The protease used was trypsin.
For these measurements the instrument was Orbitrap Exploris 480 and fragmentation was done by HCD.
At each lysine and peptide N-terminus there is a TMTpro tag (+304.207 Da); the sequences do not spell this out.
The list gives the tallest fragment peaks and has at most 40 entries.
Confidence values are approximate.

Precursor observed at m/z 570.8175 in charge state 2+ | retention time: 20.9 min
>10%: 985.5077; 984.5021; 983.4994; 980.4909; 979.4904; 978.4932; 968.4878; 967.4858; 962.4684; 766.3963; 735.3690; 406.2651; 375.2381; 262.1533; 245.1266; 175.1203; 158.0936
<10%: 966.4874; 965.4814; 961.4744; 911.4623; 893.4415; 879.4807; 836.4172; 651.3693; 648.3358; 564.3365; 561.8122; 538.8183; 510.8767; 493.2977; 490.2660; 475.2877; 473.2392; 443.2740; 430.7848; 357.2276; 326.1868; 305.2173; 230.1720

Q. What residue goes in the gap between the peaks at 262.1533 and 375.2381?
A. Delta = 113.0848; match: leucine or isoleucine (L/I) (residue mass 113.0841).

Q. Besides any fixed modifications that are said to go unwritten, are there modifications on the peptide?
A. No modification to report.

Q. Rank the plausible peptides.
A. TSASDLSR
Match probability: 99%

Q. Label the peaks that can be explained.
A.
  158.0936 y1-NH3
  175.1203 y1
  245.1266 y2-NH3
  262.1533 y2
  305.2173 whole tag
  357.2276 y3-H2O
  375.2381 y3
  406.2651 b1
  473.2392 y4-NH3
  475.2877 b2-H2O
  490.2660 y4
  493.2977 b2
  561.8122 p-H2O++
  564.3365 b3
  648.3358 y6
  651.3693 b4
  735.3690 y7
  766.3963 b5
  879.4807 b6